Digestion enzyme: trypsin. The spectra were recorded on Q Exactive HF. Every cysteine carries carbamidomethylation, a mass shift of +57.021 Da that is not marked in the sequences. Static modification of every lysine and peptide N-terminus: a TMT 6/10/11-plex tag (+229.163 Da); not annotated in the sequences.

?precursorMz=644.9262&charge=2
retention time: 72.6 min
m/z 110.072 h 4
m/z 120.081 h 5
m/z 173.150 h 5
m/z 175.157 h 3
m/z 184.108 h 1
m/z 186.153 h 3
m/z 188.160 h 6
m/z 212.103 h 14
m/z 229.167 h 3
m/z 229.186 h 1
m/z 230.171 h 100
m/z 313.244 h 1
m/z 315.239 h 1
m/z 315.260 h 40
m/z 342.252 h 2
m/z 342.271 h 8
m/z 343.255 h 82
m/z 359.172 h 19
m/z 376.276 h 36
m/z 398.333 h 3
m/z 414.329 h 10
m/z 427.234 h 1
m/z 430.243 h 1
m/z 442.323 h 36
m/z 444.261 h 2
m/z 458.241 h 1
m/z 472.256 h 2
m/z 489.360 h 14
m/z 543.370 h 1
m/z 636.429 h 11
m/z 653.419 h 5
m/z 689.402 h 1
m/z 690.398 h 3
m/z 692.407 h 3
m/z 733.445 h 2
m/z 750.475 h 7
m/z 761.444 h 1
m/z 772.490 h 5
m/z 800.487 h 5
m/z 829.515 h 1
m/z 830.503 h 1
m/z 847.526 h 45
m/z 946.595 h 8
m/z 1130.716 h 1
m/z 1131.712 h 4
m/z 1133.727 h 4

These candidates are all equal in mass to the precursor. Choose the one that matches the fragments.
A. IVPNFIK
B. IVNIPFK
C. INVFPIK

Pick A, IVPNFIK. How many b and y ions does each candidate match? 10 for A, 5 for B and 5 for C.

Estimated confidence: confident
What each peak is: whole tag = 230.171, b1+ = 343.255, y5+ = 847.526, a1+ = 315.260, y1+ = 376.276, b2+ = 442.323, internal-PNF = 359.172, y2+ = 489.360, internal-PN = 212.103, y3+ = 636.429, a2+ = 414.329, y6+ = 946.595, y4+ = 750.475, Imm-F = 120.081, b4+ = 653.419, a5+ = 772.490, b5+ = 800.487, y4-NH3+ = 733.445, internal-PNFI = 472.256, y5-NH3+ = 830.503, internal-VPNF = 458.241, internal-PN-CO = 184.108